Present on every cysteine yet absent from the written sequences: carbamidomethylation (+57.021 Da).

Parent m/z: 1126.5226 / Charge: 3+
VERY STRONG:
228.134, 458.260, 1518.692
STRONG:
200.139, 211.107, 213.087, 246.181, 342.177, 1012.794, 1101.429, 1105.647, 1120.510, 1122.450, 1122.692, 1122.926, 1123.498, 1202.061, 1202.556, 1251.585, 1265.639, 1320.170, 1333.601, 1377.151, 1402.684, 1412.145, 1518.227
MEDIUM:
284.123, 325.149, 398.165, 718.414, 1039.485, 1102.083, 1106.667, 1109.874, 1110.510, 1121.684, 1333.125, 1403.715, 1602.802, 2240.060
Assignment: NLNPDASYVYYCANETVHGVEFDFIPDVK via the M+1 peak
Estimated confidence: high
Mods: only the fixed ones; Chemical formula: C153H218N36O49S; Matched intensity: 59%; Bond coverage: 13 of 28; Organism: Homo sapiens
Assignments: 228.134 -> b2 | 458.260 -> y4 | 200.139 -> a2 | 342.177 -> b3 | 246.181 -> y2 | 1202.556 -> y20++ isotope | 211.107 -> b2-NH3 | 1402.684 -> y12 | 1202.061 -> y20++ | 1120.510 -> y19++ | 213.087 -> int. PD | 1251.585 -> y21++ | 1265.639 -> y11 | 1412.145 -> y24++ | 284.123 -> int. PDA | 2240.060 -> y19 | 1333.125 -> y22++ | 718.414 -> y6 | 398.165 -> int. NPDA | 1602.802 -> y14 | 325.149 -> b3-NH3

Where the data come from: The sample material stems from Homo sapiens. Conditions of this sample: material: cell lysate tryptic digest; method: 1D RP UHPLC-MS/MS, 180 min gradient. Note that fragmentation was by HCD.